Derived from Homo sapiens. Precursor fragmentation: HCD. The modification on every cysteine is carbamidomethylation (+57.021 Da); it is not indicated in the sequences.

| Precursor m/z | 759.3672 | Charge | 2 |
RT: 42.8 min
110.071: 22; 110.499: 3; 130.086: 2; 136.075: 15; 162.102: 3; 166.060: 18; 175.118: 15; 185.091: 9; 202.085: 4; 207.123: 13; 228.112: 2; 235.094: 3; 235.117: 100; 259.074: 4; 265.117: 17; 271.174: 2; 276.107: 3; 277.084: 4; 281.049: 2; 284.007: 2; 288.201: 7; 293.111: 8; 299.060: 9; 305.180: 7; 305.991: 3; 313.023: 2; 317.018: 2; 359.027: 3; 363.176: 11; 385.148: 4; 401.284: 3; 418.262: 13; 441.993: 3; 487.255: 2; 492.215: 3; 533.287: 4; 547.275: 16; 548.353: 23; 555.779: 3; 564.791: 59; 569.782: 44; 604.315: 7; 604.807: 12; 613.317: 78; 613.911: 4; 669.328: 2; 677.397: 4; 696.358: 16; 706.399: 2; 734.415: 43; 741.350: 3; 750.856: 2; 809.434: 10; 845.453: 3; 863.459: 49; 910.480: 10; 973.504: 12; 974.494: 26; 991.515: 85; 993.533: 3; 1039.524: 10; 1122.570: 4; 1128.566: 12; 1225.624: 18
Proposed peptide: YEPHQEGEFILR [99%]
Mods: none
Theoretical neutral mass: 1516.7310 Da
Mass error: -7.4 ppm
Matched intensity: 74%
Protein: Calpain-3 (CAPN3, P20807)
Position in protein: 561-572
Species: Homo sapiens
Order not fixed by the main ion series: Y1-E2
What each peak is:
110.071: 22 <H immonium>; 110.499: 3 <?>; 130.086: 2 <?>; 136.075: 15 <Y immonium>; 162.102: 3 <?>; 166.060: 18 <?>; 175.118: 15 <y1>; 185.091: 9 <?>; 202.085: 4 <?>; 207.123: 13 <int. PH-28>; 228.112: 2 <?>; 235.094: 3 <?>; 235.117: 100 <int. PH>; 259.074: 4 <?>; 265.117: 17 <a2>; 271.174: 2 <y2-17>; 276.107: 3 <?>; 277.084: 4 <?>; 281.049: 2 <?>; 284.007: 2 <?>; 288.201: 7 <y2>; 293.111: 8 <b2>; 299.060: 9 <?>; 305.180: 7 <?>; 305.991: 3 <?>; 313.023: 2 <?>; 317.018: 2 <?>; 359.027: 3 <?>; 363.176: 11 <int. PHQ>; 385.148: 4 <?>; 401.284: 3 <y3>; 418.262: 13 <?>; 441.993: 3 <?>; 487.255: 2 <y8-18(2+)>; 492.215: 3 <int. EPHQ>; 533.287: 4 <?>; 547.275: 16 <?>; 548.353: 23 <y4>; 555.779: 3 <y9-18(2+)>; 564.791: 59 <y9(2+)>; 569.782: 44 <?>; 604.315: 7 <y10-18(2+)>; 604.807: 12 <y10-17(2+)>; 613.317: 78 <y10(2+)>; 613.911: 4 <?>; 669.328: 2 <y11-17(2+)>; 677.397: 4 <y5>; 696.358: 16 <?>; 706.399: 2 <?>; 734.415: 43 <y6>; 741.350: 3 <?>; 750.856: 2 <precursor-17(2+)>; 809.434: 10 <?>; 845.453: 3 <y7-18>; 863.459: 49 <y7>; 910.480: 10 <?>; 973.504: 12 <y8-18>; 974.494: 26 <y8-17>; 991.515: 85 <y8>; 993.533: 3 <?>; 1039.524: 10 <?>; 1122.570: 4 <?>; 1128.566: 12 <y9>; 1225.624: 18 <y10>